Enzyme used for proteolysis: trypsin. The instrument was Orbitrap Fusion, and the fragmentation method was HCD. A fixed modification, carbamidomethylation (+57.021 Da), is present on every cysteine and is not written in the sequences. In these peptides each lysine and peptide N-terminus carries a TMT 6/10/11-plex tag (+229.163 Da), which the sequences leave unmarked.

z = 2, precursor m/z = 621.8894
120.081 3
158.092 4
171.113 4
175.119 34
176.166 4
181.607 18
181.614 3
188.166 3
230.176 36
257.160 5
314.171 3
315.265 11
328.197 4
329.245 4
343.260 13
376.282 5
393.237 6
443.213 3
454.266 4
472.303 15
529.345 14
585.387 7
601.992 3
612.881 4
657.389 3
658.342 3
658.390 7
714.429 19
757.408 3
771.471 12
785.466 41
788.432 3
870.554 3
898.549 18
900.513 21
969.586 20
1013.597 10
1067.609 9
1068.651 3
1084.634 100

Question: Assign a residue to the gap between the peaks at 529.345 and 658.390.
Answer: Measured gap 129.045 versus residue mass 129.043: a match to glutamate (E).

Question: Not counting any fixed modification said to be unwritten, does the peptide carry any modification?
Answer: No reportable modification.

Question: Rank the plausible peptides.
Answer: IEIEAIAVR
Assignment confidence: good

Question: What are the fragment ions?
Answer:
y1 175.119
y5 529.345
y6 658.390
y7 771.471
y8 900.513
b1 343.260
b2 472.303
b3 585.387
b4 714.429
b5 785.466
b6 898.549
b7 969.586
b8 1068.651
y1-NH3 158.092
y2-NH3 257.160
y3-NH3 328.197
a1 315.265
a6 870.554
prec-H2O++ 612.881
internal-AV 171.113
internal-IEA 314.171
internal-EIEA 443.213

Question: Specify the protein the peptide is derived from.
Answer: 2-iminobutanoate/2-iminopropanoate deaminase (ridA, P0AF93), residues 119 to 127 (other genes whose proteins hold it: 1).

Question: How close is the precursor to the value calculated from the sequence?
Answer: The expected m/z is 621.8846, making the error +7.7 ppm.

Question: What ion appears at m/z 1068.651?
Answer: What appears at m/z 1068.651 is b8, namely the first 8 residues (IEIEAIAV), charge 1+.

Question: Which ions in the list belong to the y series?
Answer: y1, y5, y6, y7 and y8.